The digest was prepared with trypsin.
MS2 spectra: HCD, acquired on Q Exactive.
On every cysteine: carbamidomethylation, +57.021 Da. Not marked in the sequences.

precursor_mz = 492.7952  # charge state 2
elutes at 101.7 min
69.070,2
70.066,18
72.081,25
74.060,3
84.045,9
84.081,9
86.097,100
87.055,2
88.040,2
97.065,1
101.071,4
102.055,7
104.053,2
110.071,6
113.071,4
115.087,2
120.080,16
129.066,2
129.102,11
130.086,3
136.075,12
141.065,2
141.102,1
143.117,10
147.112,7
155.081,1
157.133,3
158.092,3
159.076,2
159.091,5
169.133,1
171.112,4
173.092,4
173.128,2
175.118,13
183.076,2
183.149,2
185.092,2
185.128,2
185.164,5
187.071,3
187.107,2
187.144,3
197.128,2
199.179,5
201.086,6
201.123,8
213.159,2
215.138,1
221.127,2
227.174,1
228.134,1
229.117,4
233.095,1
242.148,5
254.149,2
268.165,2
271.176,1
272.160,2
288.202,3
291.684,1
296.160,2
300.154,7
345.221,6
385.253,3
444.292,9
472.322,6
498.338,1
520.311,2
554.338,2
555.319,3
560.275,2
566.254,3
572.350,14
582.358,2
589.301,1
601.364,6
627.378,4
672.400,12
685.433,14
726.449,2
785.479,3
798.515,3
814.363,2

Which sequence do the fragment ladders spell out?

A neutral mass of 983.576 Da follows from the precursor at m/z 492.7952 with charge 2+.

Reading the y ions from the C-terminus, with water plus a proton (19.018) as the start:
y1 175.118: +156.100 = R
y2 288.202: +113.084 = L/I
y3 345.221: +57.019 = G
y4 444.292: +99.071 = V
y5 572.350: +128.058 = Q
y6 685.433: +113.083 = L/I
y7 798.515: +113.082 = L/I
Final y -> MH+: 186.07 = a gap, perhaps W, or A + D, or E + G

b-ion series, N-terminus onward, starting at 1.007 (a proton):
b? 187.071: +186.064 = a gap, perhaps W, or A + D, or E + G
b? 300.154: +113.083 = L/I

So far the sequence reads <186.064>LLQVGLR, with masses in place of the unread parts. Each L may be isoleucine.

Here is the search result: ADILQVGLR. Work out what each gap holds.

The gap of 186.064 is AD, calculated 186.064.
Whole peptide: calculated 983.576 Da, measured 983.576.

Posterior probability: 99%
Assigned peaks: 86.097: immonium L/I, 72.081: immonium V, 685.433: y6, 572.350: y5, 175.118: y1, 143.117: int(GL-CO), 84.045: immonium Q-NH3, 444.292: y4, 201.123: int(DI-CO), 300.154: b3, 345.221: y3, 242.148: int(LQ), 199.179: int(IL-CO), 101.071: immonium Q, 171.112: int(GL), 229.117: int(DI), 798.515: y7, 187.071: b2, 288.202: y2, 555.319: y5-NH3, 158.092: y1-NH3, 272.160: a3, 88.040: immonium D, 159.076: a2, 271.176: y2-NH3, 227.174: int(IL), 228.134: int(QV)